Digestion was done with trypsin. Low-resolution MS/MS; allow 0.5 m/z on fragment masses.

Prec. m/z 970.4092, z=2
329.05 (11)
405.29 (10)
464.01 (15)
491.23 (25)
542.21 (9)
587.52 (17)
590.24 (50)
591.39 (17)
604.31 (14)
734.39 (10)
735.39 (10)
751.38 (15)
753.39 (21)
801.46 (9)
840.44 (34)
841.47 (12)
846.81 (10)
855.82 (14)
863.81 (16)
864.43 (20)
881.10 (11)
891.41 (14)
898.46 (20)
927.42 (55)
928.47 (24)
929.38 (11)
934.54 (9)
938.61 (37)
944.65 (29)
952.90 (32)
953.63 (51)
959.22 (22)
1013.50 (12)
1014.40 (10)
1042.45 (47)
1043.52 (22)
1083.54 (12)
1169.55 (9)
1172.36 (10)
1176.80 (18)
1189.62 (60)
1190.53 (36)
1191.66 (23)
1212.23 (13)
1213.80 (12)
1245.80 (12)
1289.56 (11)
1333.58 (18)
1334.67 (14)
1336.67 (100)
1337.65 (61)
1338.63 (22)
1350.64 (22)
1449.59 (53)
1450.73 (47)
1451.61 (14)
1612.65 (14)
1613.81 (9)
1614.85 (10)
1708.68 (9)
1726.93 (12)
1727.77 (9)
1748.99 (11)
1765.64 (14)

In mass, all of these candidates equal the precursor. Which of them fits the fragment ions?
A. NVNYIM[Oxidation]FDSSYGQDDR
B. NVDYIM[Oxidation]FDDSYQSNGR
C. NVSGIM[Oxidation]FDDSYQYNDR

NVNYIM[Oxidation]FDSSYGQDDR, candidate A.

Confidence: near certain, 99%
Peak assignments:
405.29	y3
491.23	b4
590.24	y5
591.39	y5 iso1
604.31	b5
734.39	b6-NH3
735.39	y6-H2O
751.38	b6
753.39	y6
840.44	y7
841.47	y7 iso1
863.81	y14++
898.46	b7
927.42	y8
928.47	y8 iso1
1013.50	b8
1042.45	y9
1043.52	y9 iso1
1083.54	b9-NH3
1169.55	b10-H2O
1189.62	y10
1190.53	y10 iso1
1333.58	b11-NH3
1334.67	b11-NH3 iso1
1336.67	y11
1337.65	y11 iso1
1350.64	b11
1449.59	y12
1450.73	y12 iso1
1612.65	y13
1613.81	y13 iso1
1765.64	b15